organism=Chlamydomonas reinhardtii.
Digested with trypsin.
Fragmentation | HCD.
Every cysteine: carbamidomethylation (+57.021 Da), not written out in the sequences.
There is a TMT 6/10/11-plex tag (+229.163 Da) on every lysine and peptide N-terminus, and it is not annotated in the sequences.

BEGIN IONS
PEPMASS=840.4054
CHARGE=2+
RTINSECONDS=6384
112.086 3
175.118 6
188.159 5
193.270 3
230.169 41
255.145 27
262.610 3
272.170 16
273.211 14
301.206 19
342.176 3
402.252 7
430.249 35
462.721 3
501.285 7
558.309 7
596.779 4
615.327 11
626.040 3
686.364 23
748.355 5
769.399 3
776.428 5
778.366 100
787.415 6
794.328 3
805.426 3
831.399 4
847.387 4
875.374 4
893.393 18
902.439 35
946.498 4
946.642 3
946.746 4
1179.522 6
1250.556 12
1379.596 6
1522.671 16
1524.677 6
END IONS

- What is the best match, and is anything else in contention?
  AEAGGATN[+0.9840]GSSTSSPR (prob. 99%)

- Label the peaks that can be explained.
  112.086: imm. R-NH3, 175.118: y1, 230.169: intact tag, 255.145: y2-NH3, 272.170: y2, 273.211: a1, 301.206: b1, 342.176: y3-NH3, 402.252: a2, 430.249: b2, 501.285: b3, 558.309: b4, 615.327: b5, 686.364: b6, 769.399: b7-H2O, 778.366: y8, 787.415: b7, 831.399: precursor-H2O(2+), 893.393: y9, 902.439: b8, 1179.522: y13, 1250.556: y14, 1379.596: y15

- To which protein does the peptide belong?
  PLAT domain-containing protein (CHLRE_03g166800v5, A0A2K3DWS6), residues 399 to 414.

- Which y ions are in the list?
  y1, y2, y8, y9, y13, y14 and y15.